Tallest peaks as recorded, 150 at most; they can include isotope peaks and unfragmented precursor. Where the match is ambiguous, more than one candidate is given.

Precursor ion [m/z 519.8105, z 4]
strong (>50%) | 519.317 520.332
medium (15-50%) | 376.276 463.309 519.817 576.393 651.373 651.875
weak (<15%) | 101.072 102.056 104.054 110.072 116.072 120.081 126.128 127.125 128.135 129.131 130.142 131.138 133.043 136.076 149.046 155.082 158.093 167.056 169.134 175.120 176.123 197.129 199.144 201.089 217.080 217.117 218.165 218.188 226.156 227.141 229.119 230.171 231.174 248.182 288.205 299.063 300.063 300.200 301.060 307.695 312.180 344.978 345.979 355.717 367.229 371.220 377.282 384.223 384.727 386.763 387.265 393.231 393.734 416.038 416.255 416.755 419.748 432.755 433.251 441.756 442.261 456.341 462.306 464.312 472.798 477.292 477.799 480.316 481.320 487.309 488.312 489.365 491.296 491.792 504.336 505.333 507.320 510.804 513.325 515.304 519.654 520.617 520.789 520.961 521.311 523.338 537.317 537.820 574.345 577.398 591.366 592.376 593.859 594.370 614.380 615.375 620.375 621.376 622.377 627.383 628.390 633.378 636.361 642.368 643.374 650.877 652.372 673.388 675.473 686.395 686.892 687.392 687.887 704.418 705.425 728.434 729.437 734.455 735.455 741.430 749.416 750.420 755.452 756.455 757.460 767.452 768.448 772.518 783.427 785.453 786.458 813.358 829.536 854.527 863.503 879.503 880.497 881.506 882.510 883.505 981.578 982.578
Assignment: (tmt)-EK(tmt)DIEIDALSQK(tmt) (secure, 99%)
Theoretical neutral mass: 2075.2083 Da | Precursor mass error: +2.2 ppm | Intensity explained: 31% | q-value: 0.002 | Observed mass: 2075.213 Da
Ion assignments: y1 +K(tmt) (376.276); y2 +Q (504.336); y3 +S (591.366); b3++ +(tmt)-EK(tmt)D (416.255); b4++ +I (472.798); b5++ +E (537.317); b6++ +I (593.859); b7++ +D (651.373); b8++ +A (686.892); y2-NH3 (487.309); y3-NH3 (574.345); b7-H2O++ (642.368); prec-H2O++++ (515.304); Q immonium (101.072); E immonium (102.056); intact tag (230.171); reporter ion (126.128); reporter ion (127.125); reporter ion (128.135); reporter ion (129.131); reporter ion (130.142); reporter ion (131.138); intact tag M+1 (231.174); y1 M+1 (377.282); b3++ M+1 (416.755); y2-NH3 M+1 (488.312); b5++ M+1 (537.820); b7++ M+1 (651.875); b7++ M+2 (652.372); b8++ M+1 (687.392)
Probably mixed in: (tmt)-HLFTGPVLSK(tmt), 3+, precursor 519.66. Ions: y2 (463.309); b2 (480.316); y3 (576.393); b3 (627.383); b4 (728.434); y5 (772.518); b5 (785.453); y6 (829.536); b6 (882.510); b7 (981.578)

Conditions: The specimen is from Rattus norvegicus. The sample: material: adenohypophysis; multiplexed conditions: negative control and GnRH (gonadorelin) treated. Cleavage enzyme: trypsin. Spectra were recorded on Q Exactive HF using HCD fragmentation.